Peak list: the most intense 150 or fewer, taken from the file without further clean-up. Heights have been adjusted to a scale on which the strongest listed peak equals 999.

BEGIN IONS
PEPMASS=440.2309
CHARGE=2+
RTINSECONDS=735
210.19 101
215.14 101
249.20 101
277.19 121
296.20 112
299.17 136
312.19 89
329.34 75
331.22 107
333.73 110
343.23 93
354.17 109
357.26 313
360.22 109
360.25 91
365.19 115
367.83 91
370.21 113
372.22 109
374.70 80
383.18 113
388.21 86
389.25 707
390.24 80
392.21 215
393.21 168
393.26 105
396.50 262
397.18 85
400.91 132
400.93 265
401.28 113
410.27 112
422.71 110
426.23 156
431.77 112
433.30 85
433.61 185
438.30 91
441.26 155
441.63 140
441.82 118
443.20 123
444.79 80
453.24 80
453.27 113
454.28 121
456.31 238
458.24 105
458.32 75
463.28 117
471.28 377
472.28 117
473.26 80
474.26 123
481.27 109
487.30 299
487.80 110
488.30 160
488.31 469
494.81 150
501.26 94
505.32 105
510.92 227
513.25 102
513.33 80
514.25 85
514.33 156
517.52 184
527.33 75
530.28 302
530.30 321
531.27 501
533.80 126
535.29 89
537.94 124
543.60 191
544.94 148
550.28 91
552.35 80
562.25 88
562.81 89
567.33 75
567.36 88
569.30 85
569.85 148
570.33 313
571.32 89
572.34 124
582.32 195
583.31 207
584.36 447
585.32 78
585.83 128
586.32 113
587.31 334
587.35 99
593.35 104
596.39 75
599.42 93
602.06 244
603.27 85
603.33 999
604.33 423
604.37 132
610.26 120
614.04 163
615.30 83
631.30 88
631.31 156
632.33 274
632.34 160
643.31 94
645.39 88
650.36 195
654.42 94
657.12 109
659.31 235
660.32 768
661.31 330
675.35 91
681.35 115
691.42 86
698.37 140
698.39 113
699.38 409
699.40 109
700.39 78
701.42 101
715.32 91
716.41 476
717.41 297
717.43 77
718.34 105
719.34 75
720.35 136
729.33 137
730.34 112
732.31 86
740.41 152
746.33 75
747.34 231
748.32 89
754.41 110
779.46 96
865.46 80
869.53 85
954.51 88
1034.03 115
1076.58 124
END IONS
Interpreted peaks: 249.20: a2+, 277.19: b2+, 372.22: y3-NH3+, 389.25: y3+, 390.24: y3+ M+1, 392.21: b3+, 488.31: y4+, 603.33: y5+, 604.33: y5+ M+1, 716.41: y6+, 747.34: b6+, 748.32: b6+ M+1
Proposed peptides:
1. YLDVKQN | high, 99%
Precursor error: -2.9 ppm | Bond coverage: 5 of 6 | Cleavage: one end was not made by the enzyme

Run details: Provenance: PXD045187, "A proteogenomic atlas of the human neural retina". Sample origin: Homo sapiens. The sample: material: neural retina; clinical group: healthy (no visual impairment). The peptides result from digestion with chymotrypsin. Acquired on timsTOF Pro 2. Low-resolution MS/MS; allow 0.5 m/z on fragment masses.